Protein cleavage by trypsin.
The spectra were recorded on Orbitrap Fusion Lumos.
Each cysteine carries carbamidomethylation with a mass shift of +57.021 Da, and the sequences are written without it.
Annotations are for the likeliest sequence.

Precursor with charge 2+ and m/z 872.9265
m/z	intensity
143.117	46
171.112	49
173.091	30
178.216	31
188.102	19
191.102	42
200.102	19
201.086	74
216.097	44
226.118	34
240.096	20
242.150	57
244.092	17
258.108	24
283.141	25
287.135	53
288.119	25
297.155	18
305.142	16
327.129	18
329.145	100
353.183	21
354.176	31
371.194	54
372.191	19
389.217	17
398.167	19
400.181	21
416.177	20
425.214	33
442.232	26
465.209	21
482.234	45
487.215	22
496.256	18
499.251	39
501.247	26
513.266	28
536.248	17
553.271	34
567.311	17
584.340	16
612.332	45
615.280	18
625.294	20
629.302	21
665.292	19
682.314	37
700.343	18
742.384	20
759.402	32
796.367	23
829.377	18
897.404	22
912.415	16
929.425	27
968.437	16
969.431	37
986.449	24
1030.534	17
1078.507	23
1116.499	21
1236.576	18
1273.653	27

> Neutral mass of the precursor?
1743.838 Da, calculated as (m/z − 1.00728) × 2.

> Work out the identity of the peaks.
143.12 is a2+ | 171.11 is b2+ | 173.09 is y2-H2O+ | 188.10 is internal-NT-CO | 191.10 is y2+ | 200.10 is internal-QA | 201.09 is internal-AE | 216.10 is internal-NT | 226.12 is internal-PQ | 240.10 is internal-EQ-H2O | 242.15 is b3+ | 244.09 is internal-EN | 258.11 is internal-EQ | 283.14 is internal-GPQ | 287.14 is y3-H2O+ | 288.12 is y3-NH3+ | 297.16 is internal-PQA | 305.14 is y3+ | 329.15 is internal-AEQ | 353.18 is b4-H2O+ | 354.18 is internal-GPQA | 371.19 is b4+ | 389.22 is internal-QLF | 400.18 is internal-AQAE | 416.18 is y4-H2O+ | 425.21 is internal-PQAQ | 442.23 is internal-AEQL | 487.22 is y5-H2O+ | 499.25 is b5+ | 584.34 is a6+ | 612.33 is b6+ | 625.29 is internal-PQAQAE | 759.40 is b7+ | 929.43 is y9+ | 968.44 is y10-H2O+ | 969.43 is y10-NH3+ | 986.45 is y10+ | 1116.50 is y11-NH3+

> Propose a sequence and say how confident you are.
AVAEQLFGPQAQAENTA
Confidence in the match: 99%

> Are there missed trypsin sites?
Missed sites: 0.

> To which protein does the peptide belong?
Retinaldehyde-binding protein 1 (RLBP1, P12271), residues 300 to 316.